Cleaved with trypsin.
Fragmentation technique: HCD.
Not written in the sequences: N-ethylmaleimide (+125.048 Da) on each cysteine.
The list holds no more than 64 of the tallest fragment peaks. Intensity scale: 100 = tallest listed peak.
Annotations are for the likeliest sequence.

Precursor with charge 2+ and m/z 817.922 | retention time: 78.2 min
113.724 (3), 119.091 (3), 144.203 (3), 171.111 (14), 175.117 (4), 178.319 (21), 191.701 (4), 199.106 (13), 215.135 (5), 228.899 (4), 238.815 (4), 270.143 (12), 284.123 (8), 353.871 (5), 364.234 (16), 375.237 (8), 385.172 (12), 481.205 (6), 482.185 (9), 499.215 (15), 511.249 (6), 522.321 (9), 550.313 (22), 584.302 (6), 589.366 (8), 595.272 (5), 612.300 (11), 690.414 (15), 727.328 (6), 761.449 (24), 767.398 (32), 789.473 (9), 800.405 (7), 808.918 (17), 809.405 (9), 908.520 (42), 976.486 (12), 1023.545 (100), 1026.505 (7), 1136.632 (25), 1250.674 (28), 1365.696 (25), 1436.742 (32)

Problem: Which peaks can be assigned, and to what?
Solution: 175.12 y(1) | 375.24 y(3) | 589.37 y(5) | 690.41 y(6) | 761.45 y(7) | 908.52 y(8) | 1023.55 y(9) | 1136.63 y(10) | 1250.67 y(11) | 1365.70 y(12) | 1436.74 y(13) | 767.40 y(14)²⁺ | 199.11 b(2) | 270.14 b(3) | 385.17 b(4) | 499.22 b(5) | 612.30 b(6) | 727.33 b(7) | 481.21 b(5)-H2O | 482.19 b(5)-NH3 | 595.27 b(6)-NH3 | 171.11 a(2) | 584.30 a(6) | 808.92 p-H2O²⁺ | 809.41 p-NH3²⁺ | 284.12 PAD internal | 511.25 PADNI internal

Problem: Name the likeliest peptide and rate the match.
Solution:
1. TPADNIDFATTILSR - high